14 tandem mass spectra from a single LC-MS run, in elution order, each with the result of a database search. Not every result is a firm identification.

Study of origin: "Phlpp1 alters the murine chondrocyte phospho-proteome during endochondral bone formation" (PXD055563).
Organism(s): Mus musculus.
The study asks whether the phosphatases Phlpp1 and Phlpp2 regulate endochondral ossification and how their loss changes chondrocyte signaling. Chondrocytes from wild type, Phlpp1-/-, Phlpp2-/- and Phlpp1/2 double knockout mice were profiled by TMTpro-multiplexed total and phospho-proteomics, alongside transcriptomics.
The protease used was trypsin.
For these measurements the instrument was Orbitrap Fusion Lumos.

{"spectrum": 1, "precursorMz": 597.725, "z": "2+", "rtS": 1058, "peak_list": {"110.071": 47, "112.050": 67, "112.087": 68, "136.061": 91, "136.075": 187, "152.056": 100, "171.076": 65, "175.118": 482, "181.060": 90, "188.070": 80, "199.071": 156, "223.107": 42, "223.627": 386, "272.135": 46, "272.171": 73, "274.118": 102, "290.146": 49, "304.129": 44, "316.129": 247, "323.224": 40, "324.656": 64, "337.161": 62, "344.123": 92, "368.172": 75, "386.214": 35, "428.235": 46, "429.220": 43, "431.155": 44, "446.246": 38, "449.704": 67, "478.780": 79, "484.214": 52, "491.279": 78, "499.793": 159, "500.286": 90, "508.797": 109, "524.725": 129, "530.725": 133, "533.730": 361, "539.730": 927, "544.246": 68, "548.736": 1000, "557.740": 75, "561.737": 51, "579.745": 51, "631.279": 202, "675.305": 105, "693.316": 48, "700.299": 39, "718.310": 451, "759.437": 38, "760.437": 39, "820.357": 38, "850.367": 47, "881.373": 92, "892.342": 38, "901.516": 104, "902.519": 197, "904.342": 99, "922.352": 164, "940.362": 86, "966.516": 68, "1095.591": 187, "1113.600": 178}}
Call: [+42.0106]-SS[+79.9663]YSSDRDR (0.90) / [+42.0106]-S[+79.9663]SYSSDRDR (0.10)
The site of the modification is ambiguous.
Assigned peaks (first sequence):
- y1, 175.118
- y2, 290.146
- y3, 446.246
- y5++, 324.656
- y6++, 368.172
- y7++, 449.704
- y2-H2O, 272.135
- y3-H2O, 428.235
- y3-NH3, 429.220
- y4-NH3, 544.246
- y5-NH3, 631.279
- y6-NH3, 718.310
- y7-NH3, 881.373
- y8-H3PO4++, 484.214
- b2-H3PO4, 199.071
- b8-H3PO4, 922.352
- precursor-H3PO4++, 548.736
- R-NH3 immonium, 112.087
- Y immonium, 136.075

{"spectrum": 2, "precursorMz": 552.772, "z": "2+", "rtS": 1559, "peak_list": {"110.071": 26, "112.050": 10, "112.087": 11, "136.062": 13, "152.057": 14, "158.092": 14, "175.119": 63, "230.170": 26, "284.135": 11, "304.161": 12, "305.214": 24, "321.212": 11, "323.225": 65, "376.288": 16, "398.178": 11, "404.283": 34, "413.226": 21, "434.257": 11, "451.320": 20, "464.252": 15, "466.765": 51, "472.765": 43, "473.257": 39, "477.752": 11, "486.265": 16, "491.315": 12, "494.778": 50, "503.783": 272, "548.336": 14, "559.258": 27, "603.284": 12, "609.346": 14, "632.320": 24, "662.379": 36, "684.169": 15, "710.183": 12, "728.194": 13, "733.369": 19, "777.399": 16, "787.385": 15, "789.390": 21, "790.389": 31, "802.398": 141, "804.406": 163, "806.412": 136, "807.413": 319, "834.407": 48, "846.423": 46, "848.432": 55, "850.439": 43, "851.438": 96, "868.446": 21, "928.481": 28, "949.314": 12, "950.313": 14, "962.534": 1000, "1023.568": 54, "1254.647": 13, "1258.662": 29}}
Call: [+304.2071]-VSGNTS[+79.9663]R (0.65) / [+304.2071]-VSGNT[+79.9663]SR (0.25)
The site of the modification is ambiguous.
Assigned peaks (first sequence):
- y1, 175.119
- b1, 404.283
- b2, 491.315
- b3, 548.336
- b4, 662.379
- y1-NH3, 158.092
- y6-H3PO4, 603.284
- a1, 376.288
- precursor-H3PO4++, 503.783
- R-NH3 immonium, 112.087
- cleaved tag, 305.214

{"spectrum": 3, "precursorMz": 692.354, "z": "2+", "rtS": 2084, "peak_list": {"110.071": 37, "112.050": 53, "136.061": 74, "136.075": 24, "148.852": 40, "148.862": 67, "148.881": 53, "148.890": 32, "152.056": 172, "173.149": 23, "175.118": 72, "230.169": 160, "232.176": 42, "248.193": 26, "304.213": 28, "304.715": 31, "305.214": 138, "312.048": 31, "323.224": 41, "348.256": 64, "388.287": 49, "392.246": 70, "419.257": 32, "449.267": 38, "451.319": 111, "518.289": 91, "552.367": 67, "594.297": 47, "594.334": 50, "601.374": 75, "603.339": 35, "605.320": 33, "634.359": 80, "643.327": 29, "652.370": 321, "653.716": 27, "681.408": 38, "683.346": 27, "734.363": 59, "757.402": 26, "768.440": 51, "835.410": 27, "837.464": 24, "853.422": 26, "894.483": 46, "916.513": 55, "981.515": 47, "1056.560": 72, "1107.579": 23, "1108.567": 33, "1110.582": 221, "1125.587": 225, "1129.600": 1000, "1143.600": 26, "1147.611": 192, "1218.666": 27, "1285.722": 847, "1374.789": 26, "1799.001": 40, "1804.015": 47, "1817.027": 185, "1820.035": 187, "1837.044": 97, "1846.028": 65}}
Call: [+304.2071]-SGS[+79.9663]SETK[+304.2071] (0.90)
Assigned peaks:
- y1, 451.319
- y2, 552.367
- y3, 681.408
- y4, 768.440
- b1, 392.246
- b2, 449.267
- y5-H3PO4, 837.464
- y6-H3PO4, 894.483
- b3-H3PO4, 518.289
- b4-H3PO4, 605.320
- b5-H3PO4, 734.363
- b6-H3PO4, 835.410
- precursor-H2O++, 683.346
- cleaved tag, 305.214

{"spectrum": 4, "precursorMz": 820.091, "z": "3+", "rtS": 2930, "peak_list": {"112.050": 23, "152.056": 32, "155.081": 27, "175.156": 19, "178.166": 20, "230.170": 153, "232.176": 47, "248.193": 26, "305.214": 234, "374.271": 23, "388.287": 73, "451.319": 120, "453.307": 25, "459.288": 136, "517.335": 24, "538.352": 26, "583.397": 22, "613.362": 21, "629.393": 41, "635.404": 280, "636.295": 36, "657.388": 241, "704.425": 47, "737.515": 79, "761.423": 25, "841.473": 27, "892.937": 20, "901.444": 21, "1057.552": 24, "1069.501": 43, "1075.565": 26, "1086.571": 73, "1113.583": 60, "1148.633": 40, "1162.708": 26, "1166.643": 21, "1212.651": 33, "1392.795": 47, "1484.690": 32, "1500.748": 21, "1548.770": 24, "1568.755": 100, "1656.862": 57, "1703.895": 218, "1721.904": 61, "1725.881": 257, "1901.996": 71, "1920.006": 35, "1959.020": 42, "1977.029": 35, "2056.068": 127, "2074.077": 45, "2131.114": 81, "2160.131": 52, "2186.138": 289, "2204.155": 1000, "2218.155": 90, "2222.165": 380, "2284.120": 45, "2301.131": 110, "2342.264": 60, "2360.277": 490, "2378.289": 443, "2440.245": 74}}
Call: [+304.2071]-PGPTPSGTNVGSSGRS[+79.9663]PSK[+304.2071] (0.95)
Assigned peaks:
- y1, 451.319
- y2, 538.352
- y3, 635.404
- y15++, 901.444
- b2, 459.288
- b4, 657.388
- b6, 841.473
- b9, 1113.583
- b10, 1212.651
- b14, 1500.748
- b15, 1656.862
- y4-H3PO4, 704.425
- y9-H3PO4, 1148.633
- y15-H3PO4, 1703.895
- y17-H3PO4, 1901.996
- y18-H3PO4, 1959.020
- b16-H3PO4, 1725.881
- a1, 374.271
- a4, 629.393
- cleaved tag, 305.214

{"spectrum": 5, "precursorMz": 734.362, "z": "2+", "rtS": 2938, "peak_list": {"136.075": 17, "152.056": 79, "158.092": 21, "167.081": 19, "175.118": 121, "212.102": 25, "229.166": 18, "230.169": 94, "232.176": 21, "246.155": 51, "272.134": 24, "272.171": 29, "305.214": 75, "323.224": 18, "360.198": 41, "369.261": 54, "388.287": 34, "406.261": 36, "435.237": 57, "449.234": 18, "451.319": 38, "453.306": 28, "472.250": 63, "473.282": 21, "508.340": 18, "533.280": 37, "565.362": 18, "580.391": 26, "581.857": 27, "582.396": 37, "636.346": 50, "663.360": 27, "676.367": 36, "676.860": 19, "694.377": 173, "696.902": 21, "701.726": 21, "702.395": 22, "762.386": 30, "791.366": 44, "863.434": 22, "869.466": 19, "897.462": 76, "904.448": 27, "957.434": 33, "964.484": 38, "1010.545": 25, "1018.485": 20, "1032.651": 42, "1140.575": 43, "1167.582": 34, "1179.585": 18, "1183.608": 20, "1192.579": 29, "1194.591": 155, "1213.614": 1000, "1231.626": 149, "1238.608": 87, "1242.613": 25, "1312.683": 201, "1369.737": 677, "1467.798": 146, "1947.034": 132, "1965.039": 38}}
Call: [+304.2071]-TTTGS[+79.9663]YIANR (0.75) / [+304.2071]-TTT[+79.9663]GSYIANR (0.10) / something else (0.15)
The site of the modification is ambiguous.
Assigned peaks (first sequence):
- y1, 175.118
- y3, 360.198
- y4, 473.282
- y5, 636.346
- b1, 406.261
- y1-NH3, 158.092
- y2-NH3, 272.134
- y7-H3PO4, 762.386
- y8-H3PO4, 863.434
- y9-H3PO4, 964.484
- b6-H3PO4, 897.462
- b7-H3PO4, 1010.545
- Y immonium, 136.075
- cleaved tag, 305.214

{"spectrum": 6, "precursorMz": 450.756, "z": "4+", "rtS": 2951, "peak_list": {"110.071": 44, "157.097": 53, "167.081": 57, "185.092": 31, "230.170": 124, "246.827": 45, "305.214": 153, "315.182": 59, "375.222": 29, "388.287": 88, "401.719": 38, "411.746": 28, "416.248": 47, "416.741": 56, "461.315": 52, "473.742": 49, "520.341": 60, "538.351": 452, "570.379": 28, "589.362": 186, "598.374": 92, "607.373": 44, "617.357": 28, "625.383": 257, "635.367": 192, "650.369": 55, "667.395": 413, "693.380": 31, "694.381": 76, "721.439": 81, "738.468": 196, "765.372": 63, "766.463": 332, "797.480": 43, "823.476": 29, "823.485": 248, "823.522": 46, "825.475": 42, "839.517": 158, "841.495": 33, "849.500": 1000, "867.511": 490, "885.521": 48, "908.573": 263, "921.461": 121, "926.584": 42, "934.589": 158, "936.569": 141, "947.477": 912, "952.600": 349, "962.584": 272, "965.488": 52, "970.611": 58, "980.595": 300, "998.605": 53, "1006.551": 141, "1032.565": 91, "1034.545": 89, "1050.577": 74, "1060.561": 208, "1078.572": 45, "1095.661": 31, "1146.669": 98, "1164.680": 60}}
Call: [+304.2071]-RHS[+79.9663]VTLPSSK[+304.2071] (0.99)
Assigned peaks:
- y2, 538.351
- y3, 625.383
- y6, 936.569
- b1, 461.315
- b2, 598.374
- b3, 765.372
- b5, 965.488
- b6, 1078.572
- y2-H2O, 520.341
- y3-H2O, 607.373
- b3-H3PO4, 667.395
- b4-H3PO4, 766.463
- b5-H3PO4, 867.511
- b5-H2O, 947.477
- b6-H3PO4, 980.595
- b6-H2O, 1060.561
- b8-H3PO4, 1164.680
- a2, 570.379
- a6, 1050.577
- internal-PS-CO, 157.097
- internal-PS-H2O, 167.081
- internal-PS, 185.092
- H immonium, 110.071
- cleaved tag, 305.214

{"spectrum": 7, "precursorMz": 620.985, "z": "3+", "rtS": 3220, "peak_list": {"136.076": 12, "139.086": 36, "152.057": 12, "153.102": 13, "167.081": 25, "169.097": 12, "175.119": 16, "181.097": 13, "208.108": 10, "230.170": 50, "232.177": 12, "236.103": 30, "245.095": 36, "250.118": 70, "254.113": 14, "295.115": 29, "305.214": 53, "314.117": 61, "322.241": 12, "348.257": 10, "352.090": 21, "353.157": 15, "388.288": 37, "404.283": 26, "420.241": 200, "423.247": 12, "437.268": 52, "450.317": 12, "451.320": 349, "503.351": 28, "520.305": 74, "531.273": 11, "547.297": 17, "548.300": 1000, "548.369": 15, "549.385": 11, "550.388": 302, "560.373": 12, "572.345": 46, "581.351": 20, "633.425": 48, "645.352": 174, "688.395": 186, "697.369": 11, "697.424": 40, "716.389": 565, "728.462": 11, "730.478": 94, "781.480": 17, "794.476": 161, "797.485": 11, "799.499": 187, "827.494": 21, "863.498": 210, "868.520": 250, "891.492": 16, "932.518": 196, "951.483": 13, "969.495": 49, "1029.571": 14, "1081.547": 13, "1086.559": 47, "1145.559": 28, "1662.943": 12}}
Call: [+304.2071]-DQPAPSS[+79.9663]PM[+15.9949]VK[+304.2071] (0.90) / [+304.2071]-DQPAPS[+79.9663]SPM[+15.9949]VK[+304.2071] (0.10)
The site of the modification is ambiguous.
Assigned peaks (first sequence):
- y1, 451.320
- y2, 550.388
- y3, 697.424
- y4, 794.476
- y7, 1145.559
- b1, 420.241
- b2, 548.300
- b3, 645.352
- b4, 716.389
- y3-CH4SO, 633.425
- y4-CH4SO, 730.478
- y5-H3PO4, 863.498
- b2-NH3, 531.273
- b7-H3PO4, 969.495
- a2, 520.305
- a4, 688.395
- internal-PA, 169.097
- internal-PM[+15.9949], 245.095
- internal-PSS[+79.9663], 352.090
- cleaved tag, 305.214

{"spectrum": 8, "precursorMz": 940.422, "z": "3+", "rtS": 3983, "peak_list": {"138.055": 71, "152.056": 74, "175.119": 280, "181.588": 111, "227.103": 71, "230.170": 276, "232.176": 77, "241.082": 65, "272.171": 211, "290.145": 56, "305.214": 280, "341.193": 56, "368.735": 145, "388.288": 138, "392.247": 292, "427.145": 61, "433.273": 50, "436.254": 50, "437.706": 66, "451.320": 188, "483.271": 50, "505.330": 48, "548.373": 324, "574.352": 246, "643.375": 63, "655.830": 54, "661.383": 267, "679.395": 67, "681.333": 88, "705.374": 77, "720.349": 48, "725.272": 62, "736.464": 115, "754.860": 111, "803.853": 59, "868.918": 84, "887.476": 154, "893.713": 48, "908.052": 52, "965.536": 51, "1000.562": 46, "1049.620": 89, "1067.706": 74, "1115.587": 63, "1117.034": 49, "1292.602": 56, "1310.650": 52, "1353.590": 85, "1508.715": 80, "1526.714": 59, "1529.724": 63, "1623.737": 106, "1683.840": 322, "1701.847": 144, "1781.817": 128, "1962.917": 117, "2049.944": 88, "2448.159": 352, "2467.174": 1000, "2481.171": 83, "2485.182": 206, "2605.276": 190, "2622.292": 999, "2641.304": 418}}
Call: [+304.2071]-SLS[+79.9663]SPELDS[+79.9663]ESEENDK[+304.2071]ER (0.65) / [+304.2071]-SLSS[+79.9663]PELDS[+79.9663]ESEENDK[+304.2071]ER (0.35)
The site of the modification is ambiguous.
Assigned peaks (first sequence):
- y1, 175.119
- y3, 736.464
- y3++, 368.735
- y5, 965.536
- y5++, 483.271
- y8, 1310.650
- y8++, 655.830
- y9++, 720.349
- y10++, 803.853
- b1, 392.247
- b2, 505.330
- y10-H3PO4, 1508.715
- y10-H3PO4++, 754.860
- y11-H3PO4, 1623.737
- y12-H3PO4++, 868.918
- y14-H3PO4, 1962.917
- y15-H3PO4, 2049.944
- b3-H3PO4, 574.352
- b4-H3PO4, 661.383
- b6-H3PO4, 887.476
- b7-H3PO4, 1000.562
- b8-H3PO4, 1115.587
- cleaved tag, 305.214

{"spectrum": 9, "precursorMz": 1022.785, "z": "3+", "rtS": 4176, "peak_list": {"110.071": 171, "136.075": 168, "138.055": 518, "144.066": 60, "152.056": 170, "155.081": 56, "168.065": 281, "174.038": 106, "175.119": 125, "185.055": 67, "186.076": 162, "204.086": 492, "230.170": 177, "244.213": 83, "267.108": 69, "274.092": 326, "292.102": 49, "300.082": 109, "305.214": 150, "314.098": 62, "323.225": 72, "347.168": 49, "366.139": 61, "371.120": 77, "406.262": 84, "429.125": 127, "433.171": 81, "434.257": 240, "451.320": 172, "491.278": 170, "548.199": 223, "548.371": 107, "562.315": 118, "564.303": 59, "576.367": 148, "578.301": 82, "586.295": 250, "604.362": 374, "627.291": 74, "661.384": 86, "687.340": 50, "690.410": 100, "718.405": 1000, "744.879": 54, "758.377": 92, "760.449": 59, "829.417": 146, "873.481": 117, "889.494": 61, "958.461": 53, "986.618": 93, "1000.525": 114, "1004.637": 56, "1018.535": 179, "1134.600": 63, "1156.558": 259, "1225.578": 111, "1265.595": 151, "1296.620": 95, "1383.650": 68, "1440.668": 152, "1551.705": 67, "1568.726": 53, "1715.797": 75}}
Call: [+304.2071]-TSS[+79.9663]VVEEHFQGSAS[+79.9663]PTEAATPAAGDR (0.55) / [+304.2071]-TS[+79.9663]SVVEEHFQGSAS[+79.9663]PTEAATPAAGDR (0.40)
The site of the modification is ambiguous.
Assigned peaks (first sequence):
- y1, 175.119
- y3, 347.168
- y6, 586.295
- y7, 687.340
- y8, 758.377
- y9, 829.417
- y10, 958.461
- y12, 1156.558
- b1, 406.262
- b8++, 627.291
- y13-H3PO4, 1225.578
- y14-H3PO4, 1296.620
- y15-H3PO4, 1383.650
- y16-H3PO4, 1440.668
- y18-H3PO4, 1715.797
- b3-H3PO4, 562.315
- b4-H3PO4, 661.384
- b5-H3PO4, 760.449
- b6-H3PO4, 889.494
- b7-H3PO4, 1018.535
- b8-H3PO4++, 578.301
- internal-S[+79.9663]VV, 366.139
- H immonium, 110.071
- cleaved tag, 305.214

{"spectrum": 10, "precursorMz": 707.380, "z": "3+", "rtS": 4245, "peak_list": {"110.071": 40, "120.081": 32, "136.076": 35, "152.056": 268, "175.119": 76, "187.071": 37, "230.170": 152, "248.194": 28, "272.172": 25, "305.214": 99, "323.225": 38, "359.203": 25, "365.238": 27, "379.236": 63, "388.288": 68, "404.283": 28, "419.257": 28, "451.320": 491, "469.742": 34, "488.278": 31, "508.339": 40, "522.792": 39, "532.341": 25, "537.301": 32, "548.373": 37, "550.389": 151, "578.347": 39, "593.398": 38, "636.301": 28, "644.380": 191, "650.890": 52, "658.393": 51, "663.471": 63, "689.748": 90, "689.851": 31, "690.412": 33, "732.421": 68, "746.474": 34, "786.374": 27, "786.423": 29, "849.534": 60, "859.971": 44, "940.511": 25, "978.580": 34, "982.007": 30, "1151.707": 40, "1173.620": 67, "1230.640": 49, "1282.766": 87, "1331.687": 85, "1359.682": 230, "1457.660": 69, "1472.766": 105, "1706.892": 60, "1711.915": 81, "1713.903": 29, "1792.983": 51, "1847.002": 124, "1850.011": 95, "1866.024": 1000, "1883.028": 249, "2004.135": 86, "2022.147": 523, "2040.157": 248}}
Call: [+304.2071]-RNS[+79.9663]LTGEEGELVK[+304.2071] (0.90) / [+304.2071]-RNSLT[+79.9663]GEEGELVK[+304.2071] (0.05)
The site of the modification is ambiguous.
Assigned peaks (first sequence):
- y1, 451.320
- y2, 550.389
- y3, 663.471
- y5, 849.534
- y6, 978.580
- b8++, 636.301
- b10, 1457.660
- b3-H3PO4, 644.380
- b4-H3PO4++, 379.236
- b5-H2O++, 469.742
- b7-H3PO4++, 522.792
- b8-H3PO4, 1173.620
- b9-H3PO4, 1230.640
- b10-H3PO4, 1359.682
- b11-H3PO4, 1472.766
- b12-H3PO4++, 786.423
- cleaved tag, 305.214

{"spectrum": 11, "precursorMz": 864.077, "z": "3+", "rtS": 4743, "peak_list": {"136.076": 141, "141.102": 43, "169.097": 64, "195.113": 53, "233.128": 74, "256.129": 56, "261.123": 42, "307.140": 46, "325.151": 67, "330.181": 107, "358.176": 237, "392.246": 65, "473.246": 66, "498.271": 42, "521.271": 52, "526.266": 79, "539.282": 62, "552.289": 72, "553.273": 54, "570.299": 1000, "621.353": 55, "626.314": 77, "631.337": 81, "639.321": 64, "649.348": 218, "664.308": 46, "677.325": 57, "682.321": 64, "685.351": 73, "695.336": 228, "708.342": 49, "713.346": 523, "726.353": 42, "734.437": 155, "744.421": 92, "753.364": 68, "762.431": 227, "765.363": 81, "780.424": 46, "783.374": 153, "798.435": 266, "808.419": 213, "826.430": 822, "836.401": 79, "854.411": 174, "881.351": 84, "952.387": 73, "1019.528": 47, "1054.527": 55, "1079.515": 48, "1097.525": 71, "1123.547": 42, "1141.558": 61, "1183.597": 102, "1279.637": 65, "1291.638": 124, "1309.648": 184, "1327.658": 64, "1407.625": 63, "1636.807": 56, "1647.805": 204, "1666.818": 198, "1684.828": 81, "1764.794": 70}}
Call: [+304.2071]-SM[+15.9949]SSIPPYPASSLAGSS[+79.9663]PPGSGR (0.95)
Assigned peaks:
- y5, 473.246
- y6, 570.299
- y9, 881.351
- y10, 952.387
- y15, 1407.625
- y18, 1764.794
- b1, 392.246
- b2, 539.282
- b3, 626.314
- b4, 713.346
- b5, 826.430
- b8, 1183.597
- y6-H2O, 552.289
- y6-NH3, 553.273
- y7-H3PO4, 639.321
- y8-H3PO4, 726.353
- y9-H3PO4, 783.374
- y10-H3PO4, 854.411
- y12-H3PO4, 1054.527
- y13-H3PO4, 1141.558
- y15-H3PO4, 1309.648
- y18-H3PO4, 1666.818
- b2-H2O, 521.271
- b4-CH4SO, 649.348
- b4-H2O, 695.336
- b5-CH4SO, 762.431
- b5-H2O, 808.419
- a4, 685.351
- a5, 798.435
- internal-PA-CO, 141.102
- internal-PA, 169.097
- internal-PP, 195.113
- internal-PY-CO, 233.128
- internal-PAS, 256.129
- internal-PY, 261.123
- internal-PPY, 358.176
- internal-PPYPA, 526.266
- Y immonium, 136.076

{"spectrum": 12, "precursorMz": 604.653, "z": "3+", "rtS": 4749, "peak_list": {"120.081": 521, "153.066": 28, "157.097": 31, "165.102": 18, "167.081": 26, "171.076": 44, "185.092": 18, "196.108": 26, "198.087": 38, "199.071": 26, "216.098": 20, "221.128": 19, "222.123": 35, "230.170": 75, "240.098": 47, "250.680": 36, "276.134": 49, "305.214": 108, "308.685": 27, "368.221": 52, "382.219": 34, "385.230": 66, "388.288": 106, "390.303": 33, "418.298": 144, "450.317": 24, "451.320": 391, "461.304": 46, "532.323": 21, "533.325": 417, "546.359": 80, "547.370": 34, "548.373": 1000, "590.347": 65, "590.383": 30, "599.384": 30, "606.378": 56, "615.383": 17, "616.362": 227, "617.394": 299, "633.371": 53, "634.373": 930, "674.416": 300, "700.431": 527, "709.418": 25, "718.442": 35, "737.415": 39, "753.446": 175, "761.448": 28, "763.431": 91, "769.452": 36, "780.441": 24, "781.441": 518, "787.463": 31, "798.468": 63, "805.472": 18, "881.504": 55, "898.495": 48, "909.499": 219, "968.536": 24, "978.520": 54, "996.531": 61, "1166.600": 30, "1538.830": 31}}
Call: [+304.2071]-LDTFQSTS[+79.9663]PK[+304.2071] (0.95)
Assigned peaks:
- y1, 451.320
- y2, 548.373
- b1, 418.298
- b2, 533.325
- b3, 634.373
- b4, 781.441
- b5, 909.499
- b6, 996.531
- y3-H3PO4, 617.394
- y4-H3PO4, 718.442
- y5-H3PO4, 805.472
- b3-H2O, 616.362
- b4-H2O, 763.431
- b6-H2O, 978.520
- b8-H3PO4, 1166.600
- a1, 390.303
- a3, 606.378
- a4, 753.446
- a5, 881.504
- a6, 968.536
- internal-QS-H2O, 198.087
- internal-QS, 216.098
- internal-FQ, 276.134
- F immonium, 120.081
- cleaved tag, 305.214

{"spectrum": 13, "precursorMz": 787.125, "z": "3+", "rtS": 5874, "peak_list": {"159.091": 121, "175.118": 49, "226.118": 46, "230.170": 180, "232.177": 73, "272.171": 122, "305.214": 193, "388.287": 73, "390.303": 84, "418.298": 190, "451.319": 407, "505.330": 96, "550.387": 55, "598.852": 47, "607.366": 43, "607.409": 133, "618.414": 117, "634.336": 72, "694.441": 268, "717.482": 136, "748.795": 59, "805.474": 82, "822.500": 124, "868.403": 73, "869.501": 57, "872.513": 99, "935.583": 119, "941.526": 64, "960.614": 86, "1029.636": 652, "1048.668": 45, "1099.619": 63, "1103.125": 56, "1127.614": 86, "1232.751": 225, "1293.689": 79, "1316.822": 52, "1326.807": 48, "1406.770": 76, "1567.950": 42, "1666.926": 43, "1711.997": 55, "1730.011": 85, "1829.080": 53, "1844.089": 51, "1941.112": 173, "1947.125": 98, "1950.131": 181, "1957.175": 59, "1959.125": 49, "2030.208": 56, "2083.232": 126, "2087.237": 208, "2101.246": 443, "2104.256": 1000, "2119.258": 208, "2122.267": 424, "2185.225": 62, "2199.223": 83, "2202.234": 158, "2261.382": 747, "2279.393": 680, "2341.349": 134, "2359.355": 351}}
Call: [+304.2071]-LSLVSRS[+79.9663]PSLLQSGVK[+304.2071] (0.95)
Assigned peaks:
- y1, 451.319
- y2, 550.387
- y3, 607.409
- y4, 694.441
- y5, 822.500
- y6, 935.583
- y7, 1048.668
- y9, 1232.751
- b1, 418.298
- b2, 505.330
- b3, 618.414
- b4, 717.482
- b6, 960.614
- b7, 1127.614
- y5-NH3, 805.474
- y15-H3PO4, 1844.089
- b7-H3PO4, 1029.636
- b9-H2O, 1293.689
- b9-H3PO4++, 607.366
- b10-H3PO4, 1326.807
- b10-H2O, 1406.770
- b12-H3PO4, 1567.950
- b14-H3PO4, 1711.997
- a1, 390.303
- a7, 1099.619
- precursor, 2359.355
- cleaved tag, 305.214

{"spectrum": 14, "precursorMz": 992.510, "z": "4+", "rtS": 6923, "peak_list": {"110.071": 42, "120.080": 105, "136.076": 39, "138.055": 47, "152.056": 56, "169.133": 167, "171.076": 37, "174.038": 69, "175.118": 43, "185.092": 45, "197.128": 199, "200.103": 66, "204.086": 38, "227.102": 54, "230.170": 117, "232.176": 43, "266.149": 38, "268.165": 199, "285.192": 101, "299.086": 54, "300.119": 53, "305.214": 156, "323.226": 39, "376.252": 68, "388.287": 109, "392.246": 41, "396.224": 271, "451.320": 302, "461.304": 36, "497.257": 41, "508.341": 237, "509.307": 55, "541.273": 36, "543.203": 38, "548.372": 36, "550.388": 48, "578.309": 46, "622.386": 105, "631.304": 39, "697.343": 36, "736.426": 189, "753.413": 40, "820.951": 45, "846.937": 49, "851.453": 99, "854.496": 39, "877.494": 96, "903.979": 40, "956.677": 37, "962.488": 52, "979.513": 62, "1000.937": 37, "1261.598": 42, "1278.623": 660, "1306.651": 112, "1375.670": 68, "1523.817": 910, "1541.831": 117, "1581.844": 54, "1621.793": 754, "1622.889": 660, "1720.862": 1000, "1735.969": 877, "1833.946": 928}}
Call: [+304.2071]-SGES[+79.9663]K[+304.2071]ESLDVIPVAQLLSM[+15.9949]PSDQDNNGK[+304.2071] (0.95)
Assigned peaks:
- y1, 451.320
- y2, 508.341
- y3, 622.386
- y4, 736.426
- y5, 851.453
- y6, 979.513
- y9, 1278.623
- b1, 392.246
- b3, 578.309
- b6, 1306.651
- b7++, 697.343
- b9, 1621.793
- b10, 1720.862
- b11, 1833.946
- y6-NH3, 962.488
- y9-NH3, 1261.598
- y9-NH3++, 631.304
- b7-H2O, 1375.670
- b9-H3PO4, 1523.817
- b10-H3PO4, 1622.889
- b11-H3PO4, 1735.969
- internal-PV-CO, 169.133
- internal-PS, 185.092
- internal-PV, 197.128
- internal-AQ, 200.103
- internal-PVA, 268.165
- internal-PSD, 300.119
- internal-PVAQ, 396.224
- internal-PVAQL, 509.307
- internal-PSDQD, 543.203
- cleaved tag, 305.214